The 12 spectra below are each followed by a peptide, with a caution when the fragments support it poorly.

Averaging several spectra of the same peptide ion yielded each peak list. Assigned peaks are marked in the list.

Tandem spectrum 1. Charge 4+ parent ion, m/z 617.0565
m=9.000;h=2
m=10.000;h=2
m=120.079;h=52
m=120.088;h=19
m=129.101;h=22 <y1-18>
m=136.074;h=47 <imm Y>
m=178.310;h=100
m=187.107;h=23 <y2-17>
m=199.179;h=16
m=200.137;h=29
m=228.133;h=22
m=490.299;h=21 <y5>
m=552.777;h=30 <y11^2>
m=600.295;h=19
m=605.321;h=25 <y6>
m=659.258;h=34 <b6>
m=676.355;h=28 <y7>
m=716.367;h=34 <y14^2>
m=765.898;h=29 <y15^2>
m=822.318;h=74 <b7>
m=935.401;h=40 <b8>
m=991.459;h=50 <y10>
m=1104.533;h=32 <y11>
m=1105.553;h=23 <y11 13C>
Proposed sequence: KDEDGNYLVDVILDEAAN(deam)KGTGK, probable
Intensity explained: 66%
Bonds covered: 9 of 22
Organism: Escherichia coli

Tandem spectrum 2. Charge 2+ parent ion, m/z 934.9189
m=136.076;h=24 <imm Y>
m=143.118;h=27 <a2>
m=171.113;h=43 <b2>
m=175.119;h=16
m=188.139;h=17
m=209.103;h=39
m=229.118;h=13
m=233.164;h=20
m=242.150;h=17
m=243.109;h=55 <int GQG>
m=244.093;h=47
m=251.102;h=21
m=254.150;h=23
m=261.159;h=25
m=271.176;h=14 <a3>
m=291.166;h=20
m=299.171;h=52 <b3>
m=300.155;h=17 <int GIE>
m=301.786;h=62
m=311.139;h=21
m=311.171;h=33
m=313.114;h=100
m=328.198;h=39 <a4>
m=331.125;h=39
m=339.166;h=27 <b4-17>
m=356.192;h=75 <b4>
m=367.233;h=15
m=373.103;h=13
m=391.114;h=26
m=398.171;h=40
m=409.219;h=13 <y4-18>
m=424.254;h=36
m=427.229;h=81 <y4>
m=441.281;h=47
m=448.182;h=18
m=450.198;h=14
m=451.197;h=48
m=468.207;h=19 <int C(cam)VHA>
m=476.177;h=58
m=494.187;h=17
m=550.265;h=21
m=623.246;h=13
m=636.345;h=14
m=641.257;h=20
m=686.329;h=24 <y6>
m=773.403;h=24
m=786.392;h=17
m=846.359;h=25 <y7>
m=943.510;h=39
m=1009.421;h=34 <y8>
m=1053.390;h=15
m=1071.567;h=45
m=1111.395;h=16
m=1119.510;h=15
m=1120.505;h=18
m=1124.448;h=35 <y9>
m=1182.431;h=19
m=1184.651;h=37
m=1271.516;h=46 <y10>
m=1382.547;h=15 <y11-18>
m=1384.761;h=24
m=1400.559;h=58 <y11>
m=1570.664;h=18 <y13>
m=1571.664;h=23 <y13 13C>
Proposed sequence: IGQGIEFDYC(cam)C(cam)VHASL, confident
Intensity explained: 39%
Bonds covered: 10 of 15
Organism: Escherichia coli

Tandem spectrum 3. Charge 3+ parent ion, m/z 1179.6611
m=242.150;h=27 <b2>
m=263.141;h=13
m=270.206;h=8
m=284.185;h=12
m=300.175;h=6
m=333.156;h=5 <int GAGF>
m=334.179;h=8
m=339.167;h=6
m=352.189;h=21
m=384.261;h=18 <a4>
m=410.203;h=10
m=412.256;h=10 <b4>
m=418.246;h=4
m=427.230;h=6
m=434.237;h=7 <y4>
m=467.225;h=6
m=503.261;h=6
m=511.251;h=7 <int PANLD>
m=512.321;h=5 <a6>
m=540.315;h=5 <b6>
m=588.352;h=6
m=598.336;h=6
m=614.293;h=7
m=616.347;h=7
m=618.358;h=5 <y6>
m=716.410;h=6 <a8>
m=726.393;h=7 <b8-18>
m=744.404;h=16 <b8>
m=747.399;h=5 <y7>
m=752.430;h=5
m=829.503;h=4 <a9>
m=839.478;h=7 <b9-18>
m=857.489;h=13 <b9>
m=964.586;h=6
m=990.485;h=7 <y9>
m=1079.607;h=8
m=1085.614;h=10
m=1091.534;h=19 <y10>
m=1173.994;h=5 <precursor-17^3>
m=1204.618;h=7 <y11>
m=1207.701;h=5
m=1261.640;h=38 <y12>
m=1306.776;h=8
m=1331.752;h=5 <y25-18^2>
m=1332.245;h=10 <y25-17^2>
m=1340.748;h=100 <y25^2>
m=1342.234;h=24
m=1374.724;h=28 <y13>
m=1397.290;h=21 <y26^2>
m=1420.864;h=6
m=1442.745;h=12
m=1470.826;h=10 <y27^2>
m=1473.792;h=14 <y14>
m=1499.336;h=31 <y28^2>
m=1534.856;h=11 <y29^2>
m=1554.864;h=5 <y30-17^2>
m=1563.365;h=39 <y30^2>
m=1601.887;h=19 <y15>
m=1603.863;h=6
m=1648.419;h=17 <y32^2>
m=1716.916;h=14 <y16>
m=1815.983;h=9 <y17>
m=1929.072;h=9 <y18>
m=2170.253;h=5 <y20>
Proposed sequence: IQGIGAGFIPANLDLKLVDKVIGITNEEAISTAR, confident
Intensity explained: 72%
Bonds covered: 21 of 33
Organism: Escherichia coli

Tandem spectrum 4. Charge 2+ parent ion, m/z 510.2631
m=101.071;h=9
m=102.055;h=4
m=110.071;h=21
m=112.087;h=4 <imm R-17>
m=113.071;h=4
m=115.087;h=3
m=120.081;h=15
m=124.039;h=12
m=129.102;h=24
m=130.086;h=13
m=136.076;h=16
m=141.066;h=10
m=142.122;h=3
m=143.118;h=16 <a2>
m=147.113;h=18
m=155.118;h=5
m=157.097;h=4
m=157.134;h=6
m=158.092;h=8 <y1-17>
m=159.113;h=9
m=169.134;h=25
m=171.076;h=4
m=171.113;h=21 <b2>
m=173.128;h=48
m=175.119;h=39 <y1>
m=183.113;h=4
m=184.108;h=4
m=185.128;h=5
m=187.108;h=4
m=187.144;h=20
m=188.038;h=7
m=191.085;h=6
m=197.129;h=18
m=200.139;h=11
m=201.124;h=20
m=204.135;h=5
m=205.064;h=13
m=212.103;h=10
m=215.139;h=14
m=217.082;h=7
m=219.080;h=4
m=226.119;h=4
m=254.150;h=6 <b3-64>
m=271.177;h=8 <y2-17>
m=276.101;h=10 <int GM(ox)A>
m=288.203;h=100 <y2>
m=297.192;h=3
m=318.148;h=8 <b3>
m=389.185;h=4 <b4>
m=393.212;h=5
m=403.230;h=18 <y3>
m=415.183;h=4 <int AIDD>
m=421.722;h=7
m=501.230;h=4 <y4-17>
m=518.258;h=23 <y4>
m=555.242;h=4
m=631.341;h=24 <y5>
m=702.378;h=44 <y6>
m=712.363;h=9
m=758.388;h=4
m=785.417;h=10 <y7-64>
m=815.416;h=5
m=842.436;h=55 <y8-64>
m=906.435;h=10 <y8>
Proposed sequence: IGM(ox)AIDDLR, confident
Intensity explained: 48%
Bonds covered: 8 of 8
Organism: Escherichia coli

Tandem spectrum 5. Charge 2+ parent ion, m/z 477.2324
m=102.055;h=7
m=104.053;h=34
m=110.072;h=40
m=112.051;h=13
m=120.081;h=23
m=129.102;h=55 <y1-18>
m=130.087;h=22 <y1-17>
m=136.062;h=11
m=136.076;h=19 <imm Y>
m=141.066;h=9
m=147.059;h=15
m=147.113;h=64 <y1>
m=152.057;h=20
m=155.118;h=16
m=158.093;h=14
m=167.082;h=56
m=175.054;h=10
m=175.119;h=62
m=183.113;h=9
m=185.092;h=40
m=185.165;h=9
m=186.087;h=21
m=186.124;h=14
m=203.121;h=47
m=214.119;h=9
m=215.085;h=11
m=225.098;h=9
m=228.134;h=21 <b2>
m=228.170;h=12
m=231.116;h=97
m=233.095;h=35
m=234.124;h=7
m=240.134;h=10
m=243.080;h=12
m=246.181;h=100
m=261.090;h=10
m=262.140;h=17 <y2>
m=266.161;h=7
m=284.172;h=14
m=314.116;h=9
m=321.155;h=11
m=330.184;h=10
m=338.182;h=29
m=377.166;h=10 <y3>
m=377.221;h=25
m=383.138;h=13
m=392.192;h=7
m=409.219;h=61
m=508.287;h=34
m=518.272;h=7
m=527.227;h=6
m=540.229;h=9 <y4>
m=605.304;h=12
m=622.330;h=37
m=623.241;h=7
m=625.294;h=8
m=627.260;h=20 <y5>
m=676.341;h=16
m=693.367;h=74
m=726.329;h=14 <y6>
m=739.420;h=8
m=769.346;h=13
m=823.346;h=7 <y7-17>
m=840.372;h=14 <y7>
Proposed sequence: INVSYDDK, probable
Intensity explained: 19%
Bonds covered: 7 of 7
Probably mixed in: EMANVAYR (2+), giving y1 175.119, b2 261.090, y2 338.182, y3 409.219, y4 508.287, y5 622.330, y6 693.367

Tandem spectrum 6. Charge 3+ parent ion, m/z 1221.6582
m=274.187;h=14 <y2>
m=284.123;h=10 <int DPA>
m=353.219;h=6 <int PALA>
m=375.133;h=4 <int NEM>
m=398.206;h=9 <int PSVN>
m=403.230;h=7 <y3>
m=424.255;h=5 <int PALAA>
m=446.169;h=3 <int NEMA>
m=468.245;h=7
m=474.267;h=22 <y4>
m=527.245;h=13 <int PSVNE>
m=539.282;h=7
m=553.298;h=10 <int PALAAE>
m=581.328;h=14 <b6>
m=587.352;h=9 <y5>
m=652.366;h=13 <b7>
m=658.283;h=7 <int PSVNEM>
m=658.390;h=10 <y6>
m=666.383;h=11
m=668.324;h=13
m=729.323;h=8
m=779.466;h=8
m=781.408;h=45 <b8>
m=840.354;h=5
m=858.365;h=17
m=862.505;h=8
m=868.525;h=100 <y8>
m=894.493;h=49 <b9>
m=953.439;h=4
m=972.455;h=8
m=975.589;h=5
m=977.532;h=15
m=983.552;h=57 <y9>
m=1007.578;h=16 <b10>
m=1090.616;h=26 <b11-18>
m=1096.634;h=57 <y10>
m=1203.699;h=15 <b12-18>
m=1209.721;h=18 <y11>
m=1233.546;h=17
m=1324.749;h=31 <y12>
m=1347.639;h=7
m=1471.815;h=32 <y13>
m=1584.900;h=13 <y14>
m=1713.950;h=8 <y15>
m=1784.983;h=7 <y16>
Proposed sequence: IDPALAAEILTLPSVNEMAELFDIIDPIAIAEVR, confident
Intensity explained: 82%
Bonds covered: 19 of 33
Organism: Escherichia coli

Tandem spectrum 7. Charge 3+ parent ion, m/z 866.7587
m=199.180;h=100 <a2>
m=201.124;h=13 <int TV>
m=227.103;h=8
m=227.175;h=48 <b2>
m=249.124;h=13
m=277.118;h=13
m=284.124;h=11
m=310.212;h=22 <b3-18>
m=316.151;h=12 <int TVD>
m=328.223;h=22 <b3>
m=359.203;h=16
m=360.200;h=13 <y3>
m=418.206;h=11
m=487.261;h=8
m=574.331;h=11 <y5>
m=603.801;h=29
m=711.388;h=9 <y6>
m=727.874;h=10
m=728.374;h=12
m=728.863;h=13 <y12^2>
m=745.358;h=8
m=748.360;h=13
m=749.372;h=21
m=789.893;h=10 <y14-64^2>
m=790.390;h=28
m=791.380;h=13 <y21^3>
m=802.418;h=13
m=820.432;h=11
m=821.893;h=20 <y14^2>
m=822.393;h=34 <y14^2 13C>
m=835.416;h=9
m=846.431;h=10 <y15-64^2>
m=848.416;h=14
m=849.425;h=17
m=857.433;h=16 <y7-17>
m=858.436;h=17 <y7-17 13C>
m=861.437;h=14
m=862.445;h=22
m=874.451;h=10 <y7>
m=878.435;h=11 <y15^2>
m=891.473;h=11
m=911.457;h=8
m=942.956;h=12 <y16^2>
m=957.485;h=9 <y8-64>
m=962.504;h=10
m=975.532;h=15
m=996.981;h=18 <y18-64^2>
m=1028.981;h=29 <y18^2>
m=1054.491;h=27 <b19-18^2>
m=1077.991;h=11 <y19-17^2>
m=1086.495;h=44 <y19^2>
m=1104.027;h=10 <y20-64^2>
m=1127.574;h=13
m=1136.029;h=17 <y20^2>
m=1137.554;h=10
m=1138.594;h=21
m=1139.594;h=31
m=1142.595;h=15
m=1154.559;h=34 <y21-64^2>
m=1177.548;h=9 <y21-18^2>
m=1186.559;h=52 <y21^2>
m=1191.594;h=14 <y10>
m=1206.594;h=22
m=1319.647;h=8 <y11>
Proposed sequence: IITVDGDEIGEHQGLM(ox)YHTLGQR, confident
Intensity explained: 60%
Bonds covered: 14 of 22
Organism: Escherichia coli

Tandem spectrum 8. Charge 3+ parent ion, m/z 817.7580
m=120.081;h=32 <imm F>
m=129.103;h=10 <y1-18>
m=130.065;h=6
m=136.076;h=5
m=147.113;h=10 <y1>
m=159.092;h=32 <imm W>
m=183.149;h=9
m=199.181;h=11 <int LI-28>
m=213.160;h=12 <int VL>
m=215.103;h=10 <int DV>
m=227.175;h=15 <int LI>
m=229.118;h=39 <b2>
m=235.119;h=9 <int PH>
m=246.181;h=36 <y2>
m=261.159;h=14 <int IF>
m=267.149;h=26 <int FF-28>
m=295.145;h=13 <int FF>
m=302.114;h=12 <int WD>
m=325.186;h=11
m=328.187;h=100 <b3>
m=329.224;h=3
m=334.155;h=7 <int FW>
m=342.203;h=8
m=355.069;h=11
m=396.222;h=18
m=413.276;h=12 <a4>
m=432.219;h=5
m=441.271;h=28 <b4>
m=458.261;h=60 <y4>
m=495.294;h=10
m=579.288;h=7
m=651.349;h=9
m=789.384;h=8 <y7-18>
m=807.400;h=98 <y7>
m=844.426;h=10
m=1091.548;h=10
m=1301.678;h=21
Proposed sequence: IDVLIFFWDPLN(deam)AVPHDPDVK, probable
Intensity explained: 80%
Bonds covered: 7 of 20
Organism: Escherichia coli

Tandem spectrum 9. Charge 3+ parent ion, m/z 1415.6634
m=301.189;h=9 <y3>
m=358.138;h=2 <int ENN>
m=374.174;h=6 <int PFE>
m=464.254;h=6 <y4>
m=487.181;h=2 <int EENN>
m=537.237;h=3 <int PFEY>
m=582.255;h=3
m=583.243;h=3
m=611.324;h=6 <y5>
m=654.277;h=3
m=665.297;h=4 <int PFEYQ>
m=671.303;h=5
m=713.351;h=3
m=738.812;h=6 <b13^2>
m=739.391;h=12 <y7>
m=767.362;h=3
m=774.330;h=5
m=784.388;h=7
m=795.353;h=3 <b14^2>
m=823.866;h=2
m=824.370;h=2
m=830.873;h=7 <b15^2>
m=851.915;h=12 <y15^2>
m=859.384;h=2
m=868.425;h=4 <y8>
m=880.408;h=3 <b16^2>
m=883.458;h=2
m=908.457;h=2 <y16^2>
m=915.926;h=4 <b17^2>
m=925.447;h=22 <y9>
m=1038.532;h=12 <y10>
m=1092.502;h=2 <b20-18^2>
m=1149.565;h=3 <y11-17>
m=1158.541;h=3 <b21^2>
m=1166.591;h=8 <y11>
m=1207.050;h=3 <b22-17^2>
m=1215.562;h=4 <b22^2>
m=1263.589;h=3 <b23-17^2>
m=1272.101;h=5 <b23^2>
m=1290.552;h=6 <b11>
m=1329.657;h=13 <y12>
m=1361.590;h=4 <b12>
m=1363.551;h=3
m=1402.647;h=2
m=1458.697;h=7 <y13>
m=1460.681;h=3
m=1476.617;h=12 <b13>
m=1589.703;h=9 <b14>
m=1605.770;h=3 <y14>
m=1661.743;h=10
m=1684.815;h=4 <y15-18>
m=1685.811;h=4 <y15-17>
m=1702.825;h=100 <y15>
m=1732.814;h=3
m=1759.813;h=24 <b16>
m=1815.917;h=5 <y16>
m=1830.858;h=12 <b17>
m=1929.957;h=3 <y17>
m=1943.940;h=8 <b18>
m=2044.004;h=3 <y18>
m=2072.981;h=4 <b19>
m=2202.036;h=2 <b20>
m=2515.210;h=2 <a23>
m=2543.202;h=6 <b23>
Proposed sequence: IGSDEMWDRAEADLAVALEENNIPFEYQLGEGAFYGPK, confident
Intensity explained: 86%
Bonds covered: 24 of 37
Organism: Escherichia coli

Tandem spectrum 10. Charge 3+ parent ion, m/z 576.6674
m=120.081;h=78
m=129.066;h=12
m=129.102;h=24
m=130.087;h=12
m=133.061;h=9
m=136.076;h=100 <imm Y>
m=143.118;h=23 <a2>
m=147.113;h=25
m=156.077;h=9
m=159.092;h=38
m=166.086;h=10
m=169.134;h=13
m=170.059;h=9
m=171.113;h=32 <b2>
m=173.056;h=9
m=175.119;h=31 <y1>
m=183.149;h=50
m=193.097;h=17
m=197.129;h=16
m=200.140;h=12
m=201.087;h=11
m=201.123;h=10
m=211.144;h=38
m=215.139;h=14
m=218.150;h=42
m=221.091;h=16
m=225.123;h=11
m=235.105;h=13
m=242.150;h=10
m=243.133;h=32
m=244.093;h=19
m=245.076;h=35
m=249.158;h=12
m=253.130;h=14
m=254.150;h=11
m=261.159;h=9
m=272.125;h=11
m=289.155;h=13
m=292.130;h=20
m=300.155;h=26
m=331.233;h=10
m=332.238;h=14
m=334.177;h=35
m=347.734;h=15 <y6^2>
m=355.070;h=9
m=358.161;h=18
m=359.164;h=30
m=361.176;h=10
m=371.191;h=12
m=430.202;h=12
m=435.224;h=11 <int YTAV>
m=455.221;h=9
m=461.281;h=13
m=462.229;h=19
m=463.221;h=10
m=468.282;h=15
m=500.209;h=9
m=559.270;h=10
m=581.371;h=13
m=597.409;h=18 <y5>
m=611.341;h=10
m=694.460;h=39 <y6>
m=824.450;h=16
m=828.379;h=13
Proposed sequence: IGMGYTAVQLPPVILR, probable
Intensity explained: 21%
Bonds covered: 4 of 15
Organism: Escherichia coli

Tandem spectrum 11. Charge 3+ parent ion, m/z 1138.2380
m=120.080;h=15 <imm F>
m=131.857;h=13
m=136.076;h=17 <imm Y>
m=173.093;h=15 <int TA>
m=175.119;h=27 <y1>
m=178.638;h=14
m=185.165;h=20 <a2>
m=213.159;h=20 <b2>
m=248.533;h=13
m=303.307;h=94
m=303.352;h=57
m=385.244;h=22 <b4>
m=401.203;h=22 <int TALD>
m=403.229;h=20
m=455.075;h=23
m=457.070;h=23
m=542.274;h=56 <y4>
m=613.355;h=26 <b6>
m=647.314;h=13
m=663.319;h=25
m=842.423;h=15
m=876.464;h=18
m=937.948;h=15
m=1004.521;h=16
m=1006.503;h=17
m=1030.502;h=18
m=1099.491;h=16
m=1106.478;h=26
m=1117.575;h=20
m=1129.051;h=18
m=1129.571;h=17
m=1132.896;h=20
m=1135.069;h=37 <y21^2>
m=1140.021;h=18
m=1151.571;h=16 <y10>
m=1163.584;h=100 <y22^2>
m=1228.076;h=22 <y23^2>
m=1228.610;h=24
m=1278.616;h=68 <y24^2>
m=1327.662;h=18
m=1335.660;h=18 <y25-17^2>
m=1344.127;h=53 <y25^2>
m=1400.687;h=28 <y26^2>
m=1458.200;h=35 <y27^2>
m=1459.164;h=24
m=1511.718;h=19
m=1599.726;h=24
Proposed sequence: IVTALDIMTEGPLGGAAFNNEFGRPALN(deam)GYFR, likely

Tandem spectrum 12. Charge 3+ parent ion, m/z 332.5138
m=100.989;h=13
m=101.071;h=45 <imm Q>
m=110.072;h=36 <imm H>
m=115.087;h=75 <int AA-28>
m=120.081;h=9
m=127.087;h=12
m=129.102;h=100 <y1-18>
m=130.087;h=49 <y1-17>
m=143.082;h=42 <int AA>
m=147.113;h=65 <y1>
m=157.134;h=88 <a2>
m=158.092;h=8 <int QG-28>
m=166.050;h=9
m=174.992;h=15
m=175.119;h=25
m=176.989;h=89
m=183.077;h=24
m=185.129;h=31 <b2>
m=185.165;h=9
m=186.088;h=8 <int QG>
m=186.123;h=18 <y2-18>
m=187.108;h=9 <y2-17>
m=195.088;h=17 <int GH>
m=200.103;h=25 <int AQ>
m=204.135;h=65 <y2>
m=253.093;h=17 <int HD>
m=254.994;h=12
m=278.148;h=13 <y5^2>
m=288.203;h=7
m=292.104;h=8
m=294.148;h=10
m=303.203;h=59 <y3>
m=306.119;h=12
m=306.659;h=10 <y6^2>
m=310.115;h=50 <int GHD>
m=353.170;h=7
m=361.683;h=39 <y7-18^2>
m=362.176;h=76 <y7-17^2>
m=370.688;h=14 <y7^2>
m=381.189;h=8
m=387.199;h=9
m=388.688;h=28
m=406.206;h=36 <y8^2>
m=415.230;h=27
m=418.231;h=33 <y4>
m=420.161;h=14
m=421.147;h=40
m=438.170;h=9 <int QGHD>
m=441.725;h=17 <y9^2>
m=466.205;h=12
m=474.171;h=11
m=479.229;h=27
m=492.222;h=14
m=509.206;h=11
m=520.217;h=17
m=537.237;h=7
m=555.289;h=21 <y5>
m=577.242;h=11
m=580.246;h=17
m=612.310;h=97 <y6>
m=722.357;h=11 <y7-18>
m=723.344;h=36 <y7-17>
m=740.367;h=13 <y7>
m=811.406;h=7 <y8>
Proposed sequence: IAAQGHDVGK, confident
Intensity explained: 71%
Bonds covered: 9 of 9
Organism: Escherichia coli

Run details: Biological source: Escherichia coli. The experiment used HCD for fragmentation.